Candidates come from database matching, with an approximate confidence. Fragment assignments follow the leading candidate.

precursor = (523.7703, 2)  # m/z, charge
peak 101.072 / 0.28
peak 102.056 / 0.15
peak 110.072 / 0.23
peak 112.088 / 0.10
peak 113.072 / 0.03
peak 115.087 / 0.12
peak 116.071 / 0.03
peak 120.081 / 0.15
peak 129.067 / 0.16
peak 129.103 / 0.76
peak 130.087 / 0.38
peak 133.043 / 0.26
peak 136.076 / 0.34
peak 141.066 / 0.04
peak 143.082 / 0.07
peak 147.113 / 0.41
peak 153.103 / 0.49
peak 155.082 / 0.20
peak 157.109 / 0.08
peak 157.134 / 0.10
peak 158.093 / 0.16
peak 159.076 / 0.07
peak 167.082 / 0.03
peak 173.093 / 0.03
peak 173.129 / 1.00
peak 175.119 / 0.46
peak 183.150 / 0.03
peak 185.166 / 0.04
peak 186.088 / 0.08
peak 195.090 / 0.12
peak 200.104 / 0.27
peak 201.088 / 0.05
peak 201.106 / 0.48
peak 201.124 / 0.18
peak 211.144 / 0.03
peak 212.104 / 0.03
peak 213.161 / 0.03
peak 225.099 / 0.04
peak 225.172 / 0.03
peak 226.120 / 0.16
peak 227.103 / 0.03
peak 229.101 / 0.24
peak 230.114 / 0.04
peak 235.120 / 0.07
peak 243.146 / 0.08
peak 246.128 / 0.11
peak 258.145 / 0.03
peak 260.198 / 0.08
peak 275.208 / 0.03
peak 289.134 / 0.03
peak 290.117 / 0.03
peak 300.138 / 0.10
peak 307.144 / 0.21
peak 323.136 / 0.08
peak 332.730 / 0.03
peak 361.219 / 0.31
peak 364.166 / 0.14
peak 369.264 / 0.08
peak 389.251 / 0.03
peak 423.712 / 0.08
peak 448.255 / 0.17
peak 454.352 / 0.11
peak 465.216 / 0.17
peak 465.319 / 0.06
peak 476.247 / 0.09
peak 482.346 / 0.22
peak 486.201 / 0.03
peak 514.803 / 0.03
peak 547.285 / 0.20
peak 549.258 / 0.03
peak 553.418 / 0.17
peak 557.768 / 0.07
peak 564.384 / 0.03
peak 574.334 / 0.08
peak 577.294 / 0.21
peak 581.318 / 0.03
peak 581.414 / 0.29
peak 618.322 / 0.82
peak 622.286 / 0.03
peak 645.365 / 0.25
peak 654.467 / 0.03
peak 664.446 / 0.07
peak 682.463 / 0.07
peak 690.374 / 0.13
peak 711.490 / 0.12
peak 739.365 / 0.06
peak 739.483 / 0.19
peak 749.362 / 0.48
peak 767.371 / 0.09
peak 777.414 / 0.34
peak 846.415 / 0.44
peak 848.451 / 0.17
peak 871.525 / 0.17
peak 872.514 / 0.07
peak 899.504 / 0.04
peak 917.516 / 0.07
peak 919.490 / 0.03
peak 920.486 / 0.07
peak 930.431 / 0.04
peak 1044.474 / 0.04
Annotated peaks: y1 at 175.119; y3 at 361.219; y4 at 476.247; y5 at 547.285; y6 at 618.322; y7 at 749.362; y8 at 846.415; y8^2 at 423.712; b2 at 201.124; y1-H2O at 157.109; y1-NH3 at 158.093; b8-H2O at 767.371; a2 at 173.129; PMA internal at 300.138; PMAAD internal at 486.201; R-NH3 immonium at 112.088
Peptide call: TVPMAADVSR (confident, 99%)
Mods: none
Formula: C43H75N13O15S
Calculated mass: 1045.5226 Da
Error: +3.3 ppm
Backbone bonds with an ion: 7 of 9
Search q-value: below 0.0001
Source protein: C2H2 finger domain-containing protein (NCU04022, Q1K608)
Position in protein: 9-18
Precursor neutral mass: 1045.526 Da

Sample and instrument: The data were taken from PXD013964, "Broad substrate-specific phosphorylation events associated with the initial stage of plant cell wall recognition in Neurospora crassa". Organism of origin: Neurospora crassa. Conditions of this sample: strain: FGSC 2489; genotype: wild type; medium: Vogel's salts, pre-grown on 2% sucrose; treatment: cellobiose; dose: 0.5%; time: 2 minute. The proteins underwent trypsin digestion. The instrument used was Q Exactive.